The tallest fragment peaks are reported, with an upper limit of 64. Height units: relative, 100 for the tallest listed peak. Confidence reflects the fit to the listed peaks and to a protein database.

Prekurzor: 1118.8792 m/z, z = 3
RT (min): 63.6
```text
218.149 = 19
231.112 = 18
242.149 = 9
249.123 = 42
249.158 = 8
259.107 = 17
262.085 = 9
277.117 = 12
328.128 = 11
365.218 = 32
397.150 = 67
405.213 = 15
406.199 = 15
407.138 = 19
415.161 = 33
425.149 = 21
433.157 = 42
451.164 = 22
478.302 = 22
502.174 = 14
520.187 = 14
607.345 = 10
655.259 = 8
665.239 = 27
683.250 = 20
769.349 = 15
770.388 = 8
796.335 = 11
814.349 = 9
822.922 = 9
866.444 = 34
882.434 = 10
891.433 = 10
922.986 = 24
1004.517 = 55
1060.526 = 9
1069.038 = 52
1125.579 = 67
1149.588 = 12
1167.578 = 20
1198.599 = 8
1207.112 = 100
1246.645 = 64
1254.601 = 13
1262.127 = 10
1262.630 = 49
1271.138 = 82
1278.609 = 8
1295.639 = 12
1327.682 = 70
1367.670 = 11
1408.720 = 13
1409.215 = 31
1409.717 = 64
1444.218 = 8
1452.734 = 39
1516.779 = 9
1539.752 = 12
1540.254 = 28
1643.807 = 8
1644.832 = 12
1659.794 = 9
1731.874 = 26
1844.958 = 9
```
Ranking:
  EFC[Propionamide]SYLQYLEYLSQNRPPPNAYELFAK (confidence 0.90)
PTMs: propionamide on C3
Elemental formula: C156H224N36O45S
Calculated monoisotopic mass: 3353.6067 Da
Explained intensity: 79%
Bond coverage: 19 of 26
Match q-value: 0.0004
Organism: Homo sapiens
Precursor neutral mass: 3353.616 Da
Order not fixed by the main ion series: E1-F2, N15-R16, P18-Y22, A26-K27
Peak labels:
m/z 218.149: y2
m/z 242.149: internal LQ
m/z 249.123: a2
m/z 259.107: b2-H2O
m/z 262.085: internal C[Propionamide]S
m/z 277.117: b2
m/z 365.218: y3
m/z 405.213: internal YLQ
m/z 406.199: internal YLE
m/z 407.138: internal C[Propionamide]SY-H2O
m/z 425.149: internal C[Propionamide]SY
m/z 433.157: b3-H2O
m/z 451.164: b3
m/z 478.302: y4
m/z 520.187: b4-H2O
m/z 607.345: y5
m/z 683.250: b5-H2O
m/z 796.335: b6-H2O
m/z 814.349: b6
m/z 822.922: y14^2
m/z 866.444: y15^2
m/z 922.986: y16^2
m/z 1004.517: y17^2
m/z 1060.526: y18-NH3^2
m/z 1069.038: y18^2
m/z 1125.579: y19^2
m/z 1149.588: y10
m/z 1198.599: y20-NH3^2
m/z 1207.112: y20^2
m/z 1246.645: y11
m/z 1262.127: y21-H2O^2
m/z 1262.630: y21-NH3^2
m/z 1271.138: y21^2
m/z 1327.682: y22^2
m/z 1409.215: y23^2
m/z 1409.717: y23^2 isotope
m/z 1444.218: y24-NH3^2
m/z 1452.734: y24^2
m/z 1516.779: y13
m/z 1539.752: y25^2
m/z 1540.254: y25^2 isotope
m/z 1644.832: y14
m/z 1731.874: y15
m/z 1844.958: y16

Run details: Species of origin: Homo sapiens. Flag immunoprecipitation-mass spectrometry was used to find proteins that interact with CDK4, seeking deubiquitinases that control CDK4 stability. HEK-293T cells were transfected with Flag-tagged CDK4 or an empty Flag vector and the anti-Flag pull-downs were compared. Recorded for this sample: strain: HEK-293T; material: cells; genotype: Flag-CDK4 overexpression; treatment: anti-Flag immunoprecipitation; time: 48 h after transfection; extract: Flag M2-agarose pull-down, SDS-PAGE. The digest was prepared with trypsin. The instrument in this experiment was Orbitrap Fusion Lumos; ions were fragmented by HCD.